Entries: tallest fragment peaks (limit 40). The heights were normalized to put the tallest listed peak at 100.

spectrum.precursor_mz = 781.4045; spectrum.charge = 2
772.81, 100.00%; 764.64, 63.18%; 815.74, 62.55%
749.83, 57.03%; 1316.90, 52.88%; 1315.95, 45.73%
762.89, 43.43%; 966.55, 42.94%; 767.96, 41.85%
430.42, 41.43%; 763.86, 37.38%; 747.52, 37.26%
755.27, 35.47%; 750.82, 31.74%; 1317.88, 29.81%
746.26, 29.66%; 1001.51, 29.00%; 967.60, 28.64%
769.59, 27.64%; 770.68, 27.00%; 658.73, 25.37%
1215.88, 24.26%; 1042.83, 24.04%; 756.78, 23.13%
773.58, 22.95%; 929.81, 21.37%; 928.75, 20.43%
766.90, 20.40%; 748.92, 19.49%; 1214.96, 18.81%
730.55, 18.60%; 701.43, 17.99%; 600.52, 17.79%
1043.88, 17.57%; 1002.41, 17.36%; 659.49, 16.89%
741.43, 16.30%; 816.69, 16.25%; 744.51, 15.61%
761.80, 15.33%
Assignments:
430.42 → y4
600.52 → y6 +AV
815.74 → y8 +NT
928.75 → y9 +I
1042.83 → y10 +N
1214.96 → y12 +GD
1315.95 → y13 +T
658.73 → y13^2
747.52 → b7
1316.90 → b13
730.55 → b7-NH3
772.81 → precursor-H2O^2
816.69 → y8 isotope
1043.88 → y10 isotope
1317.88 → b13 isotope
Best candidate: M[Oxidation]VTGDNINTAVAIAR
Confidence in the match: 99%
Chemical formula: C64H112N20O23S; Precursor error: +0.9 ppm; Matched intensity: 42%; Bond coverage: 8 of 14; Measured neutral mass: 1560.794 Da

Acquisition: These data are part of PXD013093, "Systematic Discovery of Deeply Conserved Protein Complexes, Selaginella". Sample organism: Selaginella moellendorffii. Co-fractionation mass spectrometry of a native protein extract from the spike moss Selaginella moellendorffii to discover conserved protein complexes. One extract from green tissue was separated by size exclusion chromatography and by a triple-column ion exchange series, and each fraction was analysed by LC-MS/MS. Conditions of this sample: run type: fraction series; material: green tissue; extract: native protein extract, size exclusion chromatography; fraction: SEC fraction 12. Proteins were digested with trypsin. For these measurements the instrument was Orbitrap Fusion Lumos. Fragments were measured at unit resolution, so match them within 0.5 m/z.